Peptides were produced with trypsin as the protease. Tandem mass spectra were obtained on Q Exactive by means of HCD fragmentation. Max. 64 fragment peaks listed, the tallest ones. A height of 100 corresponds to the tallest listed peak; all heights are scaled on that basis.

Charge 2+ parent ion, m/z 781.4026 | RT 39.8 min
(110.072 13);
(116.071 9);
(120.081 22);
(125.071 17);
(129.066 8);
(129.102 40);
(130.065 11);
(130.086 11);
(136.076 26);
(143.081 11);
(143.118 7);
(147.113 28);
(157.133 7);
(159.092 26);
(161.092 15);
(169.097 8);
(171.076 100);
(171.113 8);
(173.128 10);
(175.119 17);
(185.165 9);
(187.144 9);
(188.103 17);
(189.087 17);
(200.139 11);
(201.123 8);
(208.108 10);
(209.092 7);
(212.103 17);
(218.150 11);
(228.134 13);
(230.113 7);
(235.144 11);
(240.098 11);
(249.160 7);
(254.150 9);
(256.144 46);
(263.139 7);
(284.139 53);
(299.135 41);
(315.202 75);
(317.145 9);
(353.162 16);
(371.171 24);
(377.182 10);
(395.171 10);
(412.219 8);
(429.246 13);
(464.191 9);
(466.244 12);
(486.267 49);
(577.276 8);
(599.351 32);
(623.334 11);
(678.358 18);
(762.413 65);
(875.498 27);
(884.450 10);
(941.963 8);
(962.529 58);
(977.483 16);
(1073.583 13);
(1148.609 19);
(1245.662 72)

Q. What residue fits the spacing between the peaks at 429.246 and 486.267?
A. They sit 57.021 apart, and that matches glycine (G) (residue mass 57.021).

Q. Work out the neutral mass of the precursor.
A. 1560.791 Da = 2 × (m/z − 1.00728).

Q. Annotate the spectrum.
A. 171.076 is b2-H2O | 315.202 is y3 | 1245.662 is y11 | 762.413 is y7 | 962.529 is y9 | 284.139 is int(PW) | 486.267 is y5 | 256.144 is int(PW-CO) | 299.135 is b3-H2O | 129.102 is y1-H2O | 599.351 is y6 | 147.113 is y1 | 875.498 is y8 | 136.076 is Y immonium | 159.092 is W immonium | 371.171 is int(PWS) | 1148.609 is y10 | 678.358 is y12-H2O++ | 189.087 is b2 | 212.103 is int(NP) | 353.162 is int(PWS-H2O) | 161.092 is a2 | 429.246 is y4 | 623.334 is y11++ | 130.086 is y1-NH3 | 218.150 is y2 | 200.139 is y2-H2O | 317.145 is b3 | 171.113 is int(LG) | 201.123 is y2-NH3 | 412.219 is y4-NH3 | 169.097 is int(PA) | 143.118 is int(LG-CO) | 230.113 is int(TQ)

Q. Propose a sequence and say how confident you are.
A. STQPWSIYLGNPAK
Confidence: very strong, 99%
Lower-ranked matches: -

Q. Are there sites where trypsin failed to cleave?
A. No missed cleavages.

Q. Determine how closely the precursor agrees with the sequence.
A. A theoretical m/z of 781.4041 puts the error at -1.9 ppm.

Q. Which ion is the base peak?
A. It is b2-H2O at m/z 171.076: the first 2 residues (ST), charge 1+ after loss of water.

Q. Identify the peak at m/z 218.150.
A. The peak at m/z 218.150 is the ion y2, which here means the last 2 residues (AK), charge 1+.